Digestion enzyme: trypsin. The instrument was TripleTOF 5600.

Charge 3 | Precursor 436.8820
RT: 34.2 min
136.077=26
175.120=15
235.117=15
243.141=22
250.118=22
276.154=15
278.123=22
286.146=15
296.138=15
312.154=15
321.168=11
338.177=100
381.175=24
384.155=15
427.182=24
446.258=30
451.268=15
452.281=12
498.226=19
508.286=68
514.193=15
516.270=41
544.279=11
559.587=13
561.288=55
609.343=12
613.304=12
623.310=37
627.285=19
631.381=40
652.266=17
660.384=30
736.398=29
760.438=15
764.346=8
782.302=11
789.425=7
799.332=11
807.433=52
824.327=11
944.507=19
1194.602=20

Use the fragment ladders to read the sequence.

Given a precursor m/z of 436.8820 and a charge of 3+, the neutral mass equals 1307.624 Da.

y series, C-terminal end first, starting from the mass of water plus a proton (19.018):
y1 175.120: +156.102 = R
y2 338.177: +163.057 = Y
y3 451.268: +113.091 = L/I
y4 508.286: +57.018 = G
y5 623.310: +115.024 = D
y6 736.398: +113.088 = L/I
y7 807.433: +71.035 = A
y8 944.507: +137.074 = H
y10 1194.602: +250.095 = maybe S + Y; order not shown
Gap from the last y ion to MH+: 114.03 = N

The steps fix N(250.095 Da)HALDGLYR, where a mass stands for residues that they leave open. L is written for L/I.

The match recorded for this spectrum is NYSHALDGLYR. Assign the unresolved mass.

YS weighs 250.095, for the gap of 250.095.
The whole peptide comes to 1307.626 Da, against 1307.624 measured.

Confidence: secure, 99%
Marked peaks: 175.120 [y1 +R]; 338.177 [y2 +Y]; 451.268 [y3 +L]; 508.286 [y4 +G]; 623.310 [y5 +D]; 736.398 [y6 +L]; 807.433 [y7 +A]; 944.507 [y8 +H]; 516.270 [y9²⁺ +S]; 1194.602 [y10 +Y]; 789.425 [y7-H2O]; 278.123 [b5-H2O²⁺]; 250.118 [a2]; 296.138 [int. SHA]; 136.077 [immonium Y]